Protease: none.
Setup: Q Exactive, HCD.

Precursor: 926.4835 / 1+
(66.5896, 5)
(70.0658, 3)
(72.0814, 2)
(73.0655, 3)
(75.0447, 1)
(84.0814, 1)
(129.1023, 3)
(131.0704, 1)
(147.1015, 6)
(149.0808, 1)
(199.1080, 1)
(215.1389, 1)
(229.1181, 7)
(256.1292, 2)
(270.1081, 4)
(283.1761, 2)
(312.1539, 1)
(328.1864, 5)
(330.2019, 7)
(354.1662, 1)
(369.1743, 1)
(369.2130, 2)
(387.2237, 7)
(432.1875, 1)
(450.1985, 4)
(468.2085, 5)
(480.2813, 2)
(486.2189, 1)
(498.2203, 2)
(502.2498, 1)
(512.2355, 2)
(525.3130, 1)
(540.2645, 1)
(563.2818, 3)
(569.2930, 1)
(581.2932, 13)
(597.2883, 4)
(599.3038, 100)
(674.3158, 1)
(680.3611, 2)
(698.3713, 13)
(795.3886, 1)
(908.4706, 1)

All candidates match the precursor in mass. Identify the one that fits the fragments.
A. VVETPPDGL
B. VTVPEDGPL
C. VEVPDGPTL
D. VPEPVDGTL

Chosen: C (VEVPDGPTL). Matched fragment ions of the b and y series: 3 for A, 1 for B, 10 for C and 1 for D.

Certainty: firm
Matched peaks: 70.07 -> imm(P), 72.08 -> imm(V), 199.11 -> int PT, 215.14 -> y2-H2O, 229.12 -> b2, 256.13 -> int GPT, 270.11 -> int PDG, 312.15 -> int VPD, 328.19 -> b3, 330.20 -> y3, 369.17 -> int VPDG, 369.21 -> y4-H2O, 387.22 -> y4, 468.21 -> int PDGPT, 502.25 -> y5, 540.26 -> b5, 569.29 -> a6, 581.29 -> y6-H2O, 597.29 -> b6, 599.30 -> y6, 680.36 -> y7-H2O, 698.37 -> y7, 795.39 -> b8, 908.47 -> precursor-H2O